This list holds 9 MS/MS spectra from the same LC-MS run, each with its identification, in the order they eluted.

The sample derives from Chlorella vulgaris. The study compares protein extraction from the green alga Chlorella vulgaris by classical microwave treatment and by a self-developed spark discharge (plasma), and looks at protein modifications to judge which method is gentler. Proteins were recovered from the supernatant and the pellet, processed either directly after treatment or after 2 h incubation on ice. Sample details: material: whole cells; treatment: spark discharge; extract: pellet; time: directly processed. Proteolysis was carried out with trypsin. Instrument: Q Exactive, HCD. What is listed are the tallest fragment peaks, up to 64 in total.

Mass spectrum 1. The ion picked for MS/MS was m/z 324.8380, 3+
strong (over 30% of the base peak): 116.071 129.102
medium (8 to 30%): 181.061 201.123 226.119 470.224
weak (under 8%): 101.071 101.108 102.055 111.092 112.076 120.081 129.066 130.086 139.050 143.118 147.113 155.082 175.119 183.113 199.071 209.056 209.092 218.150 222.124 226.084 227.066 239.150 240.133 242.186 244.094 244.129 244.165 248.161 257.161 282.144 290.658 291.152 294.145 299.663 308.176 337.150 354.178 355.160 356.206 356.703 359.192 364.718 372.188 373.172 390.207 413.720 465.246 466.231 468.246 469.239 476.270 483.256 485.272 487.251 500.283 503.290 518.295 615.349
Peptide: EDLKQDKP - 90%
Mass error: -0.2 ppm
Order not shown by the fragments: E1-D2
Peak labels:
116.07  y_1
470.22  y_4-NH3
308.18  y_5++
244.13  y_4++
227.07  b_2-H2O
102.06  a_1
244.17  y_2
372.19  int(KQD)
101.07  Imm-Q
299.66  y_5-NH3++
500.28  int(KQDK)
485.27  int(DLKQ)
469.24  y_4-H2O
487.25  y_4
359.19  y_3
356.21  y_6-NH3++
615.35  y_5
468.25  b_4-H2O
101.11  Imm-K
364.72  y_6++
413.72  y_7-NH3++

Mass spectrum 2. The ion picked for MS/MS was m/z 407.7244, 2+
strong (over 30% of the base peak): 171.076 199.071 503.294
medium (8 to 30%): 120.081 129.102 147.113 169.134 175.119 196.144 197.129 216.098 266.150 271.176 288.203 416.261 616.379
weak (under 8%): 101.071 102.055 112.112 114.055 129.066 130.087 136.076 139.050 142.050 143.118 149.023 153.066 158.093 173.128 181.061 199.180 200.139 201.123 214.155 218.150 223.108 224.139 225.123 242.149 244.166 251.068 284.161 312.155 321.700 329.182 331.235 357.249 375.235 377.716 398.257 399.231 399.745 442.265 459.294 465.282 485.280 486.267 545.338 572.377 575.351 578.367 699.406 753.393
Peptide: (+26.02)-DGLSQIR - 85%
Mass error: -0.3 ppm
Order not shown by the fragments: none
Peak labels:
503.29  y_4
199.07  b_2
171.08  a_2
175.12  y_1
616.38  y_5
416.26  y_3
288.20  y_2
216.10  int(SQ)
271.18  y_2-NH3
214.16  int(QI-CO)
201.12  int(LS)
242.15  int(QI)
284.16  a_3
101.07  Imm-Q
486.27  y_4-NH3
158.09  y_1-NH3
114.06  a_1
442.27  int(LSQI)
399.23  y_3-NH3
181.06  b_2-H2O
142.05  b_1
312.16  b_3
329.18  int(LSQ)
485.28  y_4-H2O
173.13  int(LS-CO)

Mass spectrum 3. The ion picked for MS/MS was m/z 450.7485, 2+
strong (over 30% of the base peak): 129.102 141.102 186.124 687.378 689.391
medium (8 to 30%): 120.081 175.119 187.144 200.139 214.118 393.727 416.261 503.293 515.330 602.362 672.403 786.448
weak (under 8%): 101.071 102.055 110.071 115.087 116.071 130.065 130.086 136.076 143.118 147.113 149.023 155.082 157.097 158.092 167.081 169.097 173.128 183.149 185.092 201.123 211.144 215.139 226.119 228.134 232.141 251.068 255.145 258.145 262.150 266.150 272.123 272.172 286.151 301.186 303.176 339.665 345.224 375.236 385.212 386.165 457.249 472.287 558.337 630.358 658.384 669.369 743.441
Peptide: (+57.02)-GVGDVLAGR - 85%
Mass error: -0.0 ppm
Order not shown by the fragments: none
Peak labels:
186.12  a_2
687.38  y_7
129.10  int(VG-CO)
515.33  y_5
393.73  y_8++
175.12  y_1
416.26  y_4
786.45  y_8
214.12  b_2
303.18  y_3
272.12  int(VGD)
158.09  y_1-NH3
630.36  y_6
157.10  int(VG)
232.14  y_2
385.21  y_8-NH3++
286.15  y_3-NH3
386.17  b_4

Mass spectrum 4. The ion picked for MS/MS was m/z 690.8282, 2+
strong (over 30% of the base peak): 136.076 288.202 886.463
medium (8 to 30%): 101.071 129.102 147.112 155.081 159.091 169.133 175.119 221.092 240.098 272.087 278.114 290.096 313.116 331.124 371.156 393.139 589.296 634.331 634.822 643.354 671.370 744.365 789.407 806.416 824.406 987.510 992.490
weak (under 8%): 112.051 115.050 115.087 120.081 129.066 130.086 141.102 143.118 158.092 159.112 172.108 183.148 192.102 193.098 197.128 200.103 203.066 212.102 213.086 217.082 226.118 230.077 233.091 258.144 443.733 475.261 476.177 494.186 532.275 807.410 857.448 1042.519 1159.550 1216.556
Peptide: YGGDTPVTGEDLR at M+1 - 99%
Order not shown by the fragments: Y1-G2, V7-T8, E10-D11
Peak labels:
886.46  y_8
136.08  Imm-Y
288.20  y_2
175.12  y_1
221.09  b_2
393.14  b_4
589.30  y_5
789.41  y_7
987.51  y_9
169.13  int(PV-CO)
371.16  int(GDTP)
278.11  b_3
331.12  int(GGDT)
494.19  b_5
476.18  b_5-H2O
230.08  int(GGD)
193.10  a_2
443.73  y_8++
115.05  int(GG)
258.14  int(VTG)
217.08  int(DT)
197.13  int(PV)
532.28  y_4
1159.55  y_11
158.09  y_1-NH3

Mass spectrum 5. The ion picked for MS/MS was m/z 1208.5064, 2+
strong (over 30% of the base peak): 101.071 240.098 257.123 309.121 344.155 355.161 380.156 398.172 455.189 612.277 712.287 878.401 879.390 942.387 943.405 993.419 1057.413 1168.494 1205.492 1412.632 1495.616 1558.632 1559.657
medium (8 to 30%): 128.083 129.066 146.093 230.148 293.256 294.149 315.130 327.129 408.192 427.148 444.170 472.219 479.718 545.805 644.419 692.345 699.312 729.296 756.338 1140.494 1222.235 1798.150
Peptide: QQSAGQEEPEQFN(+0.98)GEGSGFNM(+15.99)K - 90%
Mass error: +2.5 ppm
Order not shown by the fragments: A4-G5, Q6-E8, P9-F12, G14-E15, G18-F19, M21-K22
Peak labels:
942.39  y_9
1558.63  y_14
1057.41  y_10
240.10  b_2-NH3
712.29  b_7-NH3
993.42  y_10-CH4SO
455.19  b_5-NH3
257.12  b_2
398.17  b_4-NH3
878.40  y_9-CH4SO
101.07  a_1
612.28  y_5
344.16  b_3
355.16  int(PEQ)
408.19  y_3
756.34  y_7
315.13  int(GQE)
230.15  y_2-CH4SO
1140.49  y_11-CH4SO
472.22  b_5
699.31  y_6
294.15  y_2
444.17  int(GQEE)
129.07  int(AG)
327.13  b_3-NH3

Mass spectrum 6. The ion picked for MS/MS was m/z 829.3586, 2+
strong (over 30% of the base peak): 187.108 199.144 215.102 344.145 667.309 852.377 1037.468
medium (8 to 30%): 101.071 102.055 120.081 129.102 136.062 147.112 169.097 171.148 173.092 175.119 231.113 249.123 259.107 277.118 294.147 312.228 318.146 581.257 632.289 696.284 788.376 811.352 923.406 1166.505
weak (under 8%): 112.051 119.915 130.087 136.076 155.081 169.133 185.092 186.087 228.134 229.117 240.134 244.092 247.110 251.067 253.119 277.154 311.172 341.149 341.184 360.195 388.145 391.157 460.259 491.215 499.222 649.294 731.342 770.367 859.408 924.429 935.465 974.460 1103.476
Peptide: DVEFENAGVDSAEM(+15.99)K at M+1 - 99%
Order not shown by the fragments: D1-V2, G8-V9, S11-E13
Peak labels:
187.11  a_2
215.10  b_2
344.15  b_3
852.38  y_8
1037.47  y_10
696.28  y_6
120.08  Imm-F
129.10  y_1-H2O
102.06  Imm-E
788.38  y_8-CH4SO
581.26  y_5
294.15  y_2
147.11  y_1
277.12  y_2-NH3
923.41  y_9
1166.51  y_11
632.29  y_6-CH4SO
186.09  int(NA)
130.09  y_1-NH3
228.13  int(AGV)
491.22  b_4
859.41  y_9-CH4SO
244.09  int(EN)
229.12  int(VE)

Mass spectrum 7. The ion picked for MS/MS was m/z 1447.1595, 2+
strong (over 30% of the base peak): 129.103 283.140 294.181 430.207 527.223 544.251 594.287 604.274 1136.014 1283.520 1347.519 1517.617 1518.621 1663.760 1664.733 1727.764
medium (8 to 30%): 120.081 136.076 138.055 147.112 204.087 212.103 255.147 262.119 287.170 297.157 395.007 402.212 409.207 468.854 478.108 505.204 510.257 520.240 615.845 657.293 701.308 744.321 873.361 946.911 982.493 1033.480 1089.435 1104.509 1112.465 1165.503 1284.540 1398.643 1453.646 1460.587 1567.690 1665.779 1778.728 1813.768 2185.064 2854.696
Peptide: GTGVSGYPGGAFNPLGLGNSSEESM(+15.99)TDFK at M+1 - 90%
Order not shown by the fragments: G1-Y7, P8-N13, P14-L15, G16-L17, G18-S20, S21-E22
Peak labels:
544.25  int(PGGAFN)
604.27  b_7-H2O
1136.01  y_22++
1727.76  y_16
1347.52  y_12
1518.62  y_14 M+1
294.18  y_2
1517.62  y_14
283.14  int(PGGA)
430.21  int(AFNP)
129.10  y_1-H2O
1453.65  y_14-CH4SO
744.32  y_6
136.08  Imm-Y
409.21  y_3
147.11  y_1
510.26  y_4
212.10  int(PGG)
1112.47  y_10-CH4SO
1033.48  b_12-H2O
657.29  y_5
873.36  y_7
1089.44  y_9
297.16  b_4-H2O
120.08  Imm-F

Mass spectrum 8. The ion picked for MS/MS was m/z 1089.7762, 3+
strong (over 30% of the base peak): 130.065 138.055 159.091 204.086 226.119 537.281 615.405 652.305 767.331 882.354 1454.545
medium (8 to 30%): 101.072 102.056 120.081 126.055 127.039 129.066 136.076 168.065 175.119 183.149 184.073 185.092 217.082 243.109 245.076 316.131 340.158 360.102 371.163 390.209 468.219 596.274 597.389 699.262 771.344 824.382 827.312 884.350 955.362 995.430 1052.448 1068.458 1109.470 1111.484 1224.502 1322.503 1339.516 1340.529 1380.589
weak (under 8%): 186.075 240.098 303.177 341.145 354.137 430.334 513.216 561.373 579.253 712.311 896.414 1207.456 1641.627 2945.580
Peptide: DEDPQNQQLWEQDWDDDNIDDDFSQR at M+1 - 98%
Order not shown by the fragments: D1-E2, P4-N6, W10-W14
Peak labels:
882.35  y_7
159.09  Imm-W
537.28  y_4
652.31  y_5
226.12  int(PQ)
767.33  y_6
1454.55  y_12
175.12  y_1
1109.47  y_9
390.21  y_3
120.08  Imm-F
1340.53  y_11 M+1
1068.46  b_9
217.08  a_2
995.43  y_8
245.08  b_2
360.10  b_3
955.36  b_8
340.16  int(PQN)
468.22  int(PQNQ)
827.31  b_7
371.16  int(QNQ)
596.27  int(PQNQQ)
101.07  Imm-Q
699.26  b_6
1322.50  y_11-NH3
1224.50  y_10
1339.52  y_11
102.06  Imm-E
243.11  int(QN)
316.13  int(WE)
341.15  int(DPQ)
303.18  y_2

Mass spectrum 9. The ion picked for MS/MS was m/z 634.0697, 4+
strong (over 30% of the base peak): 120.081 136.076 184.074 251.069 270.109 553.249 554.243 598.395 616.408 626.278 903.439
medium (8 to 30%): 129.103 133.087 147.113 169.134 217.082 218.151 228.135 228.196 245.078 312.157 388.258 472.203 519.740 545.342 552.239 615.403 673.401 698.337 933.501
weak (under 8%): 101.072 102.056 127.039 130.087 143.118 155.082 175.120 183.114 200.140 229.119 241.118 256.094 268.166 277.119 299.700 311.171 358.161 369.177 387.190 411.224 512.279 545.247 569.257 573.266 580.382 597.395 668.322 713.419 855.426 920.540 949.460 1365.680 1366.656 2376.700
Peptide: DEINPVLN(+0.98)GTLPGDYGYDPLGLAK at M+1 - 85%
Order not shown by the fragments: D1-E2, L7-L11, P12-Y15, G16-Y17, P19-L20, G21-L22
Peak labels:
136.08  Imm-Y
598.40  y_6
270.11  int(PGD)
245.08  b_2
129.10  y_1-H2O
472.20  b_4
217.08  a_2
388.26  y_4
147.11  y_1
552.24  b_5-NH3
933.50  y_9
218.15  y_2
268.17  int(LPG)
299.70  y_6++
569.26  b_5
668.32  b_6
713.42  y_7
1365.68  y_13
102.06  Imm-E
358.16  b_3
387.19  int(LN(+0.98)GT)
200.14  y_2-H2O
130.09  y_1-NH3
311.17  int(NPV)